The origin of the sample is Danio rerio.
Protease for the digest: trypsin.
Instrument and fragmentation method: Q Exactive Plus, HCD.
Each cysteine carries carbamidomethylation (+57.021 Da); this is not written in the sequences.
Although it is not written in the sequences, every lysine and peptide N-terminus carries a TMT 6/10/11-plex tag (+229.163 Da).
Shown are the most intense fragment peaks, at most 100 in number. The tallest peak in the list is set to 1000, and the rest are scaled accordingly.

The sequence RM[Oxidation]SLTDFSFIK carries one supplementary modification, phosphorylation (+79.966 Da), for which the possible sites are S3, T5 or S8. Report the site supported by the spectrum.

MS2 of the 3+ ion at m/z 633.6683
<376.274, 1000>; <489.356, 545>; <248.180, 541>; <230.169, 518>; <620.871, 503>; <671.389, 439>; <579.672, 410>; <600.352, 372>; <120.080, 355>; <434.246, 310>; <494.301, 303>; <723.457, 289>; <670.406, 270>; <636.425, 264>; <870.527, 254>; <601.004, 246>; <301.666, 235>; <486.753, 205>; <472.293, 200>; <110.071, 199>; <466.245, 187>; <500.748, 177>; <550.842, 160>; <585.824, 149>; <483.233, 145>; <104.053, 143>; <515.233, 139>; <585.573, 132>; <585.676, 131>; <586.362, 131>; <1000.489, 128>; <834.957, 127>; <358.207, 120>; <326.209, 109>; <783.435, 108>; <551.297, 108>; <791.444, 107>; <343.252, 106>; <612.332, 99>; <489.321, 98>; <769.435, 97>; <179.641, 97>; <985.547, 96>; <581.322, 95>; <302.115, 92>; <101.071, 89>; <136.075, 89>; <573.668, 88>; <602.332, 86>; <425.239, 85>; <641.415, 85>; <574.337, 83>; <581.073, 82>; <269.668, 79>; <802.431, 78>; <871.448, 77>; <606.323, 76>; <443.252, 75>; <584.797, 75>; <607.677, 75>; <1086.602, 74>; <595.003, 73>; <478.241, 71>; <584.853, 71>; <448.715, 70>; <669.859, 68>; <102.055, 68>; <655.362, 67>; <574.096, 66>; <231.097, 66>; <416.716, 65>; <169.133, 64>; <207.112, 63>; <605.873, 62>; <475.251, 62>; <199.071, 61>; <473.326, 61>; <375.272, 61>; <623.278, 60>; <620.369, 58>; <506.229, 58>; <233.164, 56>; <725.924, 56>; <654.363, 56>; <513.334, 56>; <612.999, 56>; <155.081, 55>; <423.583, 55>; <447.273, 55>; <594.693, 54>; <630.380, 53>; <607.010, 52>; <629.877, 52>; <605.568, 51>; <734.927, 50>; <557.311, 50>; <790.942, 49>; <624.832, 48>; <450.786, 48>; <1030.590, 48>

RM[Oxidation]S[Phospho]LTDFSFIK, modified at S3. A fit to y8(2+) at 600.352 and y7 at 1086.602 is obtained with S3 and not with T5. The modification must be on S3, not on S8, to fit y8(2+) at 600.352, y4 at 723.457 and y5 at 870.527.

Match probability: 0.99
Labelled peaks:
  104.053 imm. M
  120.080 imm. F
  230.169 whole tag
  301.666 b3-H3PO4(2+)
  358.207 b4-H3PO4(2+)
  376.274 y1
  448.715 b5-H2O(2+)
  466.245 b6-H3PO4(2+)
  489.356 y2
  506.229 b6-H2O(2+)
  515.233 b6(2+)
  600.352 y8(2+)
  601.004 parent-H3PO4(3+)
  602.332 b3-H3PO4
  612.332 parent-CH4SO(3+)
  623.278 b8-H2O(2+)
  636.425 y3
  723.457 y4
  870.527 y5
  985.547 y6
  1086.602 y7